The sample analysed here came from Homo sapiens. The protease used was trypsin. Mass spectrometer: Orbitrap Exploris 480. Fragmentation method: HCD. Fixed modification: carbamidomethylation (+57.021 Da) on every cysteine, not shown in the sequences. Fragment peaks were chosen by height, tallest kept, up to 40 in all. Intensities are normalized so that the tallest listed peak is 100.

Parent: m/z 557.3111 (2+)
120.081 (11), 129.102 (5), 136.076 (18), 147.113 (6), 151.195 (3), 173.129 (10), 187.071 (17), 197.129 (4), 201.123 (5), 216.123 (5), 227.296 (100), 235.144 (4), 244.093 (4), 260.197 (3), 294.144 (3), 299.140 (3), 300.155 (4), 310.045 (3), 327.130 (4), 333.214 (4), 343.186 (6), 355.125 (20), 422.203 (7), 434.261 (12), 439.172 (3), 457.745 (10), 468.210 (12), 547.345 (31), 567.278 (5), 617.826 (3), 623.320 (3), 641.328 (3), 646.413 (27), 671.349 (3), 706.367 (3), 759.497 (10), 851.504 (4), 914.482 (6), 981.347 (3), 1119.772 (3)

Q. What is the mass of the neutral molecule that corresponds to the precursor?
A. It is 1112.608 Da, since (m/z − 1.00728) × 2 gives that value.

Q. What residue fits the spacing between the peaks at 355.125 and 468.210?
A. The peaks are 113.085 apart, matching leucine or isoleucine (L/I) with residue mass 113.084.

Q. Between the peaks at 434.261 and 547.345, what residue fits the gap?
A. Measured gap 113.084 versus residue mass 113.084: a match to leucine or isoleucine (L/I).

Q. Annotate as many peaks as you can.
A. 129.102 y1-18, 147.113 y1, 244.093 int GGE, 300.155 int GEL, 327.130 a4, 333.214 y3, 355.125 b4, 434.261 y4, 468.210 b5, 547.345 y5, 567.278 b6, 646.413 y6, 759.497 y7

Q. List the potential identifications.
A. [-17.0265]-QGGELVITSVK (99%)

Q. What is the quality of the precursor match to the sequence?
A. Taking 557.3111 as the calculated m/z, the error equals -0.1 ppm.

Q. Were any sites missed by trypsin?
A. No site was missed.

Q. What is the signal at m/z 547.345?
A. Ion: y5. m/z: 547.345. Corresponds to the last 5 residues (ITSVK), charge 1+.

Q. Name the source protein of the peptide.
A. Secreted frizzled-related protein 2 (SFRP2, Q96HF1), residues 264 to 274.